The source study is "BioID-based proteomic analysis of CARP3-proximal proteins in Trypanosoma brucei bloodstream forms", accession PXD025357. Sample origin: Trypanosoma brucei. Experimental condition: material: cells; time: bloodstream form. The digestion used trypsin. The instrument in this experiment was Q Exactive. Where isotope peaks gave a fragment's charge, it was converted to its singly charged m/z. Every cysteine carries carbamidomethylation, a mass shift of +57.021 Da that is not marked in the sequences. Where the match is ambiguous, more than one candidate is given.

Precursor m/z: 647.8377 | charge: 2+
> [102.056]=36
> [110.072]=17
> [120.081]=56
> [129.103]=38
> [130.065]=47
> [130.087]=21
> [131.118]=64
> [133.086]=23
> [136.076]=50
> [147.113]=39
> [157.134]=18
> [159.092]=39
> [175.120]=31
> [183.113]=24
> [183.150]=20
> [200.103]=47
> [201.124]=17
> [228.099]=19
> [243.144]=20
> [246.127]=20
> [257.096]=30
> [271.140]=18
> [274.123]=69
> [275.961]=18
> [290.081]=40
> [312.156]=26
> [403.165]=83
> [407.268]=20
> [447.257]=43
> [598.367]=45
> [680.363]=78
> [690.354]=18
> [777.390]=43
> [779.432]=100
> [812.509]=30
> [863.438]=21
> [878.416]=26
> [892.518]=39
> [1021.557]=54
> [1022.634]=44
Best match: LCEIVGSEFLK, probability 0.99
Precursor mass error: -2.3 ppm; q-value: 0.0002; Organism: Trypanosoma brucei; Precursor neutral mass: 1293.661 Da; Residues whose order the peaks leave open: L1-C2, G6-E8, F9-L10
Peaks accounted for: y1 +K at 147.11; y3 +FL at 407.27; y6 +GSE at 680.36; y7 +V at 779.43; y8 +I at 892.52; y9 +E at 1021.56; b2 +LC at 274.12; b3 +E at 403.17; y1-H2O at 129.10; y1-NH3 at 130.09; a2 at 246.13; Imm-E at 102.06; Imm-F at 120.08